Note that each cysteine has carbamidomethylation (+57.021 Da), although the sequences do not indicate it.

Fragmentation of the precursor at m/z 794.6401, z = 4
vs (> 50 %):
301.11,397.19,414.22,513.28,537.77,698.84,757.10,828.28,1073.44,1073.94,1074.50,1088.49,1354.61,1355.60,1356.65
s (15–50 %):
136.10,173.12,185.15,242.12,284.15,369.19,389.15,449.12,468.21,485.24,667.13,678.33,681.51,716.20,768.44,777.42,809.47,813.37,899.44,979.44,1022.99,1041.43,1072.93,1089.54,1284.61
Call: not identified

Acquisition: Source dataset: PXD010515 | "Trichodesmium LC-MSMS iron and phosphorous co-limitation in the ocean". The sample was taken from Trichodesmium erythraeum IMS101. Experimental condition: strain: IMS101. Digested with trypsin. Instrument for these spectra: Orbitrap Fusion. Low-resolution MS/MS; allow 0.5 m/z on fragment masses.